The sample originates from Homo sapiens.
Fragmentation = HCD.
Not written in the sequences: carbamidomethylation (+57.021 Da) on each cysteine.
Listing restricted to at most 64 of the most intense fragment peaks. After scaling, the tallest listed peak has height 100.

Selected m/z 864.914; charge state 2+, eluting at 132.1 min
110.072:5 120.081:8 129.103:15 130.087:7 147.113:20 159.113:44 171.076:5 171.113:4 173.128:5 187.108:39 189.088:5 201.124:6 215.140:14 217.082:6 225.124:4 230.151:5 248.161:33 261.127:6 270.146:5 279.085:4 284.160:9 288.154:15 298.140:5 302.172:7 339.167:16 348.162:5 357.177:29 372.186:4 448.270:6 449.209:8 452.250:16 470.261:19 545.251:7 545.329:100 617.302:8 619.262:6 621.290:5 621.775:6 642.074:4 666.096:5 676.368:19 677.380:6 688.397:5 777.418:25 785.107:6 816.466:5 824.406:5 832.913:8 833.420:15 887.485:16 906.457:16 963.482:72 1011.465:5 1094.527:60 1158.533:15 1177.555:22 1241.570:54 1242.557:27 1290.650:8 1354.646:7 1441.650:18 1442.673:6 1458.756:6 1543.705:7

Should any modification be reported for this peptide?
Yes, record oxidation on M6.

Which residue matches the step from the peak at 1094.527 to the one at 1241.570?
Between the peaks lies a gap of 147.043, matching methionine (M) with oxidation, for which the residue mass is 147.035.

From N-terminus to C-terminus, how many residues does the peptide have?
Residue count: 16.

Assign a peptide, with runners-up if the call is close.
* SVTSLM(ox)MGETMPSITK	0.99

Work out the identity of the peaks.
y_1+: 147.113
y_2+: 248.161
y_4+: 448.270
y_5+: 545.329
y_6+: 676.368
y_7+: 777.418
y_8+: 906.457
y_9+: 963.482
y_10+: 1094.527
y_11+: 1241.570
y_11++: 621.290
y_12+: 1354.646
y_13+: 1441.650
b_2+: 187.108
b_3+: 288.154
y_1-H2O+: 129.103
y_1-NH3+: 130.087
y_2-H2O+: 230.151
y_11-CH4SO+: 1177.555
y_12-CH4SO+: 1290.650
b_3-H2O+: 270.146
b_4-H2O+: 357.177
b_5-H2O+: 470.261
b_6-H2O+: 617.302
a_2+: 159.113
p-CH4SO++: 832.913
internal TS-H2O: 171.076
internal VT-CO: 173.128
internal TS: 189.088
internal VT: 201.124
internal IT: 215.140
internal LM(ox): 261.127
internal M(ox)M: 279.085
internal TSL-H2O: 284.160
internal TSL: 302.172
internal SLM(ox): 348.162
internal TSLM(ox): 449.209
p-CH4SO++ M+1: 833.420

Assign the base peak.
m/z 545.329 is identified as y_5+, representing the last 5 residues (PSITK), charge 1+.